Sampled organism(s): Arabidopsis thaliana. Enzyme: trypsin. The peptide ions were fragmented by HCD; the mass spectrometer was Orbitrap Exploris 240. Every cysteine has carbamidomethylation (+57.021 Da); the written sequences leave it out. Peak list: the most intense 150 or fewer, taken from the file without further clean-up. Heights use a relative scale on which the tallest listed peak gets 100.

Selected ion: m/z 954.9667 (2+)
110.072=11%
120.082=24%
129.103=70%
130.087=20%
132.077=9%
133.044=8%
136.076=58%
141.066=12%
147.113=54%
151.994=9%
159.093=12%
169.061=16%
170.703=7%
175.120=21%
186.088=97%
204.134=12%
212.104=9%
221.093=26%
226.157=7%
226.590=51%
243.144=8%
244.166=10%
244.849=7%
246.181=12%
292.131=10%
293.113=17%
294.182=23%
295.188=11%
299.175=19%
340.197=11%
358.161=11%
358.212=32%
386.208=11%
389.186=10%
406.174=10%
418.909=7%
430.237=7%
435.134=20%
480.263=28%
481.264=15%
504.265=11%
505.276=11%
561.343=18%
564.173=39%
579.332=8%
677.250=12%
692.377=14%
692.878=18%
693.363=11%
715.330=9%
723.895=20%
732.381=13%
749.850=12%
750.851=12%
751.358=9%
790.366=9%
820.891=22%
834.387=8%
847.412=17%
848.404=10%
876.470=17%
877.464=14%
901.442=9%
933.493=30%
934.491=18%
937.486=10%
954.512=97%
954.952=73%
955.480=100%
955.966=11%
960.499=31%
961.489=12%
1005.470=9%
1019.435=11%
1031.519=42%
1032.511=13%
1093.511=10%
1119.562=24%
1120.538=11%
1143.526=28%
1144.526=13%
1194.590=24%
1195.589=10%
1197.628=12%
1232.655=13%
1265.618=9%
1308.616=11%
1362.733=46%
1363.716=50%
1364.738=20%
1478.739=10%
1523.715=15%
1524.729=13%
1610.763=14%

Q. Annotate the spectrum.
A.
129.10: y1-H2O
130.09: y1-NH3
136.08: imm Y
147.11: y1
169.06: b2-NH3
186.09: b2
246.18: y2
299.18: b3
358.16: internal LDE
358.21: a4
386.21: b4
504.27: y4
715.33: b7
732.38: y6
847.41: y7
960.50: y8
1031.52: y9
1194.59: y10
1195.59: y10 M+1
1308.62: y11
1523.72: y13
1524.73: y13 M+1
1610.76: y14

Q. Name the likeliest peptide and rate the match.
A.
- ANISTNNYALDEVEEVK, probability 99%

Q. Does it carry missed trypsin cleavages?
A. Zero.

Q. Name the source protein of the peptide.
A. Photosystem I reaction center subunit IV B, chloroplastic (PSAE2, Q9S714), residues 129 to 145; it is shared, with other genes numbering 2.

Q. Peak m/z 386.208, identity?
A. m/z 386.208 is due to b4, that is, the first 4 residues (ANIS), charge 1+.

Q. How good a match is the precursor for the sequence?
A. The calculated value is m/z 954.9629, and the resulting error is +4.0 ppm.